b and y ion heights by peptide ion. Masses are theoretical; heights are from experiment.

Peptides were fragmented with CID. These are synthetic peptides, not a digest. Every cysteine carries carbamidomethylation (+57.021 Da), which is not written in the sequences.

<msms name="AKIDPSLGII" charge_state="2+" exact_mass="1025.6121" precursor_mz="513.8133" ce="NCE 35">
<msms>
  <p Mz="200.139" intensity="12" ann="b2"/>
  <p Mz="245.186" intensity="5" ann="y2"/>
  <p Mz="302.207" intensity="8" ann="y3"/>
  <p Mz="313.223" intensity="9" ann="b3"/>
  <p Mz="391.724" intensity="15" ann="b8^2"/>
  <p Mz="415.292" intensity="14" ann="y4"/>
  <p Mz="428.250" intensity="54" ann="b4"/>
  <p Mz="448.266" intensity="100" ann="b9^2"/>
  <p Mz="478.295" intensity="12" ann="y9^2"/>
  <p Mz="502.324" intensity="10" ann="y5"/>
  <p Mz="525.303" intensity="4" ann="b5"/>
  <p Mz="599.376" intensity="47" ann="y6"/>
  <p Mz="612.335" intensity="7" ann="b6"/>
  <p Mz="714.403" intensity="6" ann="y7"/>
  <p Mz="725.419" intensity="22" ann="b7"/>
  <p Mz="782.441" intensity="28" ann="b8"/>
  <p Mz="827.487" intensity="20" ann="y8"/>
  <p Mz="895.525" intensity="92" ann="b9"/>
  <p Mz="955.582" intensity="1" ann="y9"/>
</msms>
</msms>

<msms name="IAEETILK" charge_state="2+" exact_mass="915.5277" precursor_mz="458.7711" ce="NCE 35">
<msms>
  <p Mz="147.113" intensity="3" ann="y1"/>
  <p Mz="185.128" intensity="31" ann="b2"/>
  <p Mz="260.197" intensity="5" ann="y2"/>
  <p Mz="314.171" intensity="4" ann="b3"/>
  <p Mz="366.711" intensity="3" ann="y6^2"/>
  <p Mz="373.281" intensity="2" ann="y3"/>
  <p Mz="402.229" intensity="1" ann="y7^2"/>
  <p Mz="443.214" intensity="2" ann="b4"/>
  <p Mz="474.329" intensity="5" ann="y4"/>
  <p Mz="603.371" intensity="15" ann="y5"/>
  <p Mz="657.345" intensity="2" ann="b6"/>
  <p Mz="732.414" intensity="100" ann="y6"/>
  <p Mz="770.429" intensity="3" ann="b7"/>
  <p Mz="803.451" intensity="34" ann="y7"/>
</msms>
</msms>

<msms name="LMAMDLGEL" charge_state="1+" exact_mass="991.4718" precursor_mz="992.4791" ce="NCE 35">
<msms>
  <p Mz="316.169" intensity="1" ann="b3"/>
  <p Mz="318.166" intensity="3" ann="y3"/>
  <p Mz="431.250" intensity="3" ann="y4"/>
  <p Mz="546.277" intensity="7" ann="y5"/>
  <p Mz="562.236" intensity="6" ann="b5"/>
  <p Mz="675.320" intensity="17" ann="b6"/>
  <p Mz="677.317" intensity="10" ann="y6"/>
  <p Mz="732.342" intensity="22" ann="b7"/>
  <p Mz="748.355" intensity="22" ann="y7"/>
  <p Mz="861.384" intensity="100" ann="b8"/>
  <p Mz="879.395" intensity="5" ann="y8"/>
</msms>
</msms>

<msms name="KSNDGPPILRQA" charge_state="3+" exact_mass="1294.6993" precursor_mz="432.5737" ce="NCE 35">
<msms>
  <p Mz="218.114" intensity="2" ann="y2"/>
  <p Mz="244.153" intensity="9" ann="y4^2"/>
  <p Mz="251.616" intensity="3" ann="b5^2"/>
  <p Mz="300.695" intensity="31" ann="y5^2"/>
  <p Mz="349.221" intensity="100" ann="y6^2"/>
  <p Mz="374.215" intensity="25" ann="y3"/>
  <p Mz="397.748" intensity="22" ann="y7^2"/>
  <p Mz="405.211" intensity="35" ann="b8^2"/>
  <p Mz="426.259" intensity="4" ann="y8^2"/>
  <p Mz="445.204" intensity="3" ann="b4"/>
  <p Mz="461.753" intensity="12" ann="b9^2"/>
  <p Mz="483.772" intensity="4" ann="y9^2"/>
  <p Mz="487.299" intensity="89" ann="y4"/>
  <p Mz="502.226" intensity="55" ann="b5"/>
  <p Mz="539.804" intensity="11" ann="b10^2"/>
  <p Mz="540.793" intensity="1" ann="y10^2"/>
  <p Mz="584.309" intensity="2" ann="y11^2"/>
  <p Mz="599.278" intensity="11" ann="b6"/>
  <p Mz="600.383" intensity="21" ann="y5"/>
  <p Mz="603.833" intensity="16" ann="b11^2"/>
  <p Mz="697.436" intensity="56" ann="y6"/>
  <p Mz="794.488" intensity="2" ann="y7"/>
  <p Mz="809.415" intensity="7" ann="b8"/>
</msms>
</msms>

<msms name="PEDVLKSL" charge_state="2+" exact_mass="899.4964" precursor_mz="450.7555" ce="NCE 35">
<msms>
  <p Mz="132.102" intensity="6" ann="y1"/>
  <p Mz="219.134" intensity="36" ann="y2"/>
  <p Mz="227.103" intensity="33" ann="b2"/>
  <p Mz="337.708" intensity="2" ann="y6^2"/>
  <p Mz="342.130" intensity="32" ann="b3"/>
  <p Mz="347.229" intensity="22" ann="y3"/>
  <p Mz="385.208" intensity="44" ann="b7^2"/>
  <p Mz="441.198" intensity="100" ann="b4"/>
  <p Mz="460.313" intensity="12" ann="y4"/>
  <p Mz="554.282" intensity="48" ann="b5"/>
  <p Mz="559.381" intensity="14" ann="y5"/>
  <p Mz="674.408" intensity="69" ann="y6"/>
  <p Mz="682.377" intensity="46" ann="b6"/>
  <p Mz="769.409" intensity="16" ann="b7"/>
  <p Mz="803.451" intensity="17" ann="y7"/>
</msms>
</msms>

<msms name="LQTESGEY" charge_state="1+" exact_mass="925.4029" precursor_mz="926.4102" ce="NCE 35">
<msms>
  <p Mz="343.198" intensity="3" ann="b3"/>
  <p Mz="368.145" intensity="3" ann="y3"/>
  <p Mz="455.177" intensity="13" ann="y4"/>
  <p Mz="472.240" intensity="17" ann="b4"/>
  <p Mz="559.272" intensity="12" ann="b5"/>
  <p Mz="584.220" intensity="14" ann="y5"/>
  <p Mz="616.294" intensity="13" ann="b6"/>
  <p Mz="685.268" intensity="74" ann="y6"/>
  <p Mz="745.336" intensity="100" ann="b7"/>
  <p Mz="813.326" intensity="3" ann="y7"/>
</msms>
</msms>

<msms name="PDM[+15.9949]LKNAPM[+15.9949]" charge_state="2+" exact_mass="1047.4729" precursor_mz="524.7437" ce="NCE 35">
<msms>
  <p Mz="166.053" intensity="36" ann="y1"/>
  <p Mz="213.087" intensity="13" ann="b2"/>
  <p Mz="263.106" intensity="100" ann="y2"/>
  <p Mz="334.143" intensity="16" ann="y3"/>
  <p Mz="358.176" intensity="3" ann="b6^2"/>
  <p Mz="360.122" intensity="20" ann="b3"/>
  <p Mz="393.694" intensity="7" ann="b7^2"/>
  <p Mz="418.704" intensity="10" ann="y7^2"/>
  <p Mz="442.221" intensity="30" ann="b8^2"/>
  <p Mz="448.186" intensity="7" ann="y4"/>
  <p Mz="473.206" intensity="15" ann="b4"/>
  <p Mz="476.217" intensity="5" ann="y8^2"/>
  <p Mz="576.281" intensity="24" ann="y5"/>
  <p Mz="601.301" intensity="13" ann="b5"/>
  <p Mz="689.365" intensity="23" ann="y6"/>
  <p Mz="715.344" intensity="7" ann="b6"/>
  <p Mz="786.381" intensity="72" ann="b7"/>
  <p Mz="836.400" intensity="21" ann="y7"/>
  <p Mz="883.434" intensity="40" ann="b8"/>
  <p Mz="951.427" intensity="12" ann="y8"/>
</msms>
</msms>

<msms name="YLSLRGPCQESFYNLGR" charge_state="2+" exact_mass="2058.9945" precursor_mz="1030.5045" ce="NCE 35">
<msms>
  <p Mz="345.224" intensity="5" ann="y3"/>
  <p Mz="364.187" intensity="4" ann="b3"/>
  <p Mz="459.267" intensity="8" ann="y4"/>
  <p Mz="477.271" intensity="1" ann="b4"/>
  <p Mz="602.793" intensity="2" ann="b10^2"/>
  <p Mz="622.331" intensity="10" ann="y5"/>
  <p Mz="633.372" intensity="27" ann="b5"/>
  <p Mz="637.285" intensity="3" ann="y10^2"/>
  <p Mz="646.309" intensity="3" ann="b11^2"/>
  <p Mz="685.812" intensity="2" ann="y11^2"/>
  <p Mz="690.393" intensity="6" ann="b6"/>
  <p Mz="714.322" intensity="1" ann="y12^2"/>
  <p Mz="719.843" intensity="2" ann="b12^2"/>
  <p Mz="769.399" intensity="11" ann="y6"/>
  <p Mz="787.446" intensity="3" ann="b7"/>
  <p Mz="792.373" intensity="9" ann="y13^2"/>
  <p Mz="801.375" intensity="3" ann="b13^2"/>
  <p Mz="848.915" intensity="15" ann="y14^2"/>
  <p Mz="856.431" intensity="65" ann="y7"/>
  <p Mz="858.396" intensity="3" ann="b14^2"/>
  <p Mz="892.431" intensity="10" ann="y15^2"/>
  <p Mz="914.938" intensity="4" ann="b15^2"/>
  <p Mz="947.477" intensity="6" ann="b8"/>
  <p Mz="948.973" intensity="3" ann="y16^2"/>
  <p Mz="985.474" intensity="44" ann="y8"/>
  <p Mz="1075.535" intensity="9" ann="b9"/>
  <p Mz="1113.532" intensity="9" ann="y9"/>
  <p Mz="1204.578" intensity="48" ann="b10"/>
  <p Mz="1273.563" intensity="7" ann="y10"/>
  <p Mz="1291.610" intensity="10" ann="b11"/>
  <p Mz="1370.616" intensity="30" ann="y11"/>
  <p Mz="1427.637" intensity="100" ann="y12"/>
  <p Mz="1438.678" intensity="15" ann="b12"/>
  <p Mz="1601.742" intensity="10" ann="b13"/>
  <p Mz="1715.785" intensity="11" ann="b14"/>
  <p Mz="1828.869" intensity="2" ann="b15"/>
  <p Mz="1885.890" intensity="12" ann="b16"/>
</msms>
</msms>

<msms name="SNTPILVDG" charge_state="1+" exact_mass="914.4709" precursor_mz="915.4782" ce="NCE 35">
<msms>
  <p Mz="513.267" intensity="8" ann="b5"/>
  <p Mz="613.356" intensity="60" ann="y6"/>
  <p Mz="626.351" intensity="19" ann="b6"/>
  <p Mz="714.403" intensity="13" ann="y7"/>
  <p Mz="725.419" intensity="100" ann="b7"/>
  <p Mz="840.446" intensity="58" ann="b8"/>
</msms>
</msms>

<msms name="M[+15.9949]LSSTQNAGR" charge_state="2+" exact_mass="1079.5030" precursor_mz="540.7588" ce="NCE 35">
<msms>
  <p Mz="232.140" intensity="12" ann="y2"/>
  <p Mz="261.127" intensity="41" ann="b2"/>
  <p Mz="303.178" intensity="12" ann="y3"/>
  <p Mz="323.667" intensity="6" ann="y6^2"/>
  <p Mz="348.159" intensity="22" ann="b3"/>
  <p Mz="367.183" intensity="12" ann="y7^2"/>
  <p Mz="417.220" intensity="16" ann="y4"/>
  <p Mz="435.191" intensity="6" ann="b4"/>
  <p Mz="467.241" intensity="6" ann="y9^2"/>
  <p Mz="536.238" intensity="9" ann="b5"/>
  <p Mz="646.327" intensity="25" ann="y6"/>
  <p Mz="664.297" intensity="22" ann="b6"/>
  <p Mz="733.359" intensity="47" ann="y7"/>
  <p Mz="778.340" intensity="6" ann="b7"/>
  <p Mz="820.391" intensity="100" ann="y8"/>
  <p Mz="906.399" intensity="6" ann="b9"/>
  <p Mz="933.475" intensity="6" ann="y9"/>
</msms>
</msms>

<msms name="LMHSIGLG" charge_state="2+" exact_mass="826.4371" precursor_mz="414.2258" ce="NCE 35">
<msms>
  <p Mz="189.123" intensity="15" ann="y2"/>
  <p Mz="246.145" intensity="11" ann="y3"/>
  <p Mz="320.168" intensity="4" ann="b6^2"/>
  <p Mz="359.229" intensity="7" ann="y4"/>
  <p Mz="376.710" intensity="100" ann="b7^2"/>
  <p Mz="382.191" intensity="11" ann="b3"/>
  <p Mz="446.261" intensity="4" ann="y5"/>
  <p Mz="469.223" intensity="4" ann="b4"/>
  <p Mz="582.307" intensity="22" ann="b5"/>
  <p Mz="583.320" intensity="19" ann="y6"/>
  <p Mz="639.328" intensity="81" ann="b6"/>
  <p Mz="714.360" intensity="7" ann="y7"/>
  <p Mz="752.412" intensity="22" ann="b7"/>
</msms>
</msms>